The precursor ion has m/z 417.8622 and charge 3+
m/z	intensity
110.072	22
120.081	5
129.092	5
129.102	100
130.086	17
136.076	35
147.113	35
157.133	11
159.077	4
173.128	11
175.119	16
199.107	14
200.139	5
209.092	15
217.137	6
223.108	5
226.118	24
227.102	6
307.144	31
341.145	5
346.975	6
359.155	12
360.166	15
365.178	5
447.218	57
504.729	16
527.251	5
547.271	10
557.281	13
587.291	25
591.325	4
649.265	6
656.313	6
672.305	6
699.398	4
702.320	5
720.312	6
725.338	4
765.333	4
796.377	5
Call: DKDPAFRDC(cam)K
Match confidence: fairly confident, 90%
Other contenders: none
Chemical formula: C52H82N16O18S; Monoisotopic mass: 1250.5714 Da; Mass error: -5.3 ppm; Matched intensity: 59%; Bonds covered: 6 of 9; Source protein: Peptidase S1 domain-containing protein (100114610, A0A7M7IQW6); Position in protein: 75-84; Taxon: Nasonia vitripennis; Neutral mass: 1250.565 Da; Order not fixed by the main ion series: D1-K2, F6-D8
Interpreted peaks:
mz,ion
129.102,y1-H2O
447.218,y7++
147.113,y1
307.144,y2
587.291,int. PAFRD
226.118,b2-H2O
130.086,y1-NH3
504.729,y8++
359.155,b3
227.102,b2-NH3
341.145,b3-H2O
527.251,b5
120.081,immonium F
796.377,y6
725.338,y5

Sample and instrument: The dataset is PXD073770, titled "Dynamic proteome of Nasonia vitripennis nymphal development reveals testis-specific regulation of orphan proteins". The sample originates from Nasonia vitripennis. The proteins underwent trypsin digestion. The peptides were measured on Q Exactive HF.